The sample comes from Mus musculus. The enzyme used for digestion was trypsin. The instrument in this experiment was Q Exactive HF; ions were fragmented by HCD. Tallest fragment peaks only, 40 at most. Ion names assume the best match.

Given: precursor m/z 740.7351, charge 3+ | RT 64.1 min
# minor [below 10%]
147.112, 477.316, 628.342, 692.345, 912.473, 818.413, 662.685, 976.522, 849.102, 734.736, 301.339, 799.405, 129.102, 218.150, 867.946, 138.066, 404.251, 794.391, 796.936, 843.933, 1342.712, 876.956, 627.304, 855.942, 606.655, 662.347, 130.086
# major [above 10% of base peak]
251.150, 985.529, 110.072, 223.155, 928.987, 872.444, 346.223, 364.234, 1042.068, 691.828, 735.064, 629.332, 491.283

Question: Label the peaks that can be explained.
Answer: y(1) = 147.112, y(2) = 218.150, y(4) = 404.251, y(5) = 491.283, y(6) = 628.342, y(17)++ = 843.933, y(18)++ = 872.444, y(19)++ = 928.987, y(20)++ = 985.529, y(21)++ = 1042.068, b(2) = 251.150, b(3) = 364.234, b(4) = 477.316, b(16)++ = 796.936, y(1)-H2O = 129.102, y(1)-NH3 = 130.086, y(20)-H2O++ = 976.522, b(3)-H2O = 346.223, a(2) = 223.155, precursor-H2O+++ = 734.736, precursor-NH3+++ = 735.064, immonium H = 110.072

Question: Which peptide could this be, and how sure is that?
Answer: HLIIGVSSDRGLCGAIHSSVAK
Match probability: 99%
Competing matches: n/a

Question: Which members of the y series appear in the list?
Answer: y1, y2, y4, y5, y6, y17, y18, y19, y20 and y21.

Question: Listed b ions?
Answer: b2, b3, b4 and b16.

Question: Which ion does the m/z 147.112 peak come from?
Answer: m/z 147.112 corresponds to y(1), i.e. the last residue (K), charge 1+.

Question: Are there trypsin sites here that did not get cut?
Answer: 1 skipped, after R10.